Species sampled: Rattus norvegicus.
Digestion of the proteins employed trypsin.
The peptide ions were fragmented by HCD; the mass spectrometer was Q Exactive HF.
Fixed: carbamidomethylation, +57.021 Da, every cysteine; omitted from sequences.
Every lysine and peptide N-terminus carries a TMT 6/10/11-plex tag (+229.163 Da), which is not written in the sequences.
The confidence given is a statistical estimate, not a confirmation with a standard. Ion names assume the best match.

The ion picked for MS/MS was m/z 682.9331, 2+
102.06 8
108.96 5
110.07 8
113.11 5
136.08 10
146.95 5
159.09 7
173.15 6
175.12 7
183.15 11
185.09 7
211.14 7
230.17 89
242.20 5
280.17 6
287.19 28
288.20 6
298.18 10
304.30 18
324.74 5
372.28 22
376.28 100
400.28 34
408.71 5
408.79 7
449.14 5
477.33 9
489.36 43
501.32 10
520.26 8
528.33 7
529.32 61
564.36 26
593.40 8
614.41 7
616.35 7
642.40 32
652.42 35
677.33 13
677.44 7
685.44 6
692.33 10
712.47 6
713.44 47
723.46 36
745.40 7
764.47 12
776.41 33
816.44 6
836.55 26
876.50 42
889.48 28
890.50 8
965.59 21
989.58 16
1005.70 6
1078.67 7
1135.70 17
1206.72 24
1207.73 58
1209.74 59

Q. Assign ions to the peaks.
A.
| m/z | ion |
|---|---|
| 376.28 | y1 |
| 489.36 | y2 |
| 652.42 | y3 |
| 723.46 | y4 |
| 836.55 | y5 |
| 965.59 | y6 |
| 1078.67 | y7 |
| 287.19 | b1 |
| 400.28 | b2 |
| 529.32 | b3 |
| 642.40 | b4 |
| 713.44 | b5 |
| 876.50 | b6 |
| 989.58 | b7 |
| 372.28 | a2 |
| 501.32 | a3 |
| 614.41 | a4 |
| 685.44 | a5 |
| 102.06 | imm(E) |
| 136.08 | imm(Y) |
| 230.17 | intact tag |

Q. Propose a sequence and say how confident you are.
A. GIELAYLK - firm

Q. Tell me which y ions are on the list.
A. y1, y2, y3, y4, y5, y6 and y7.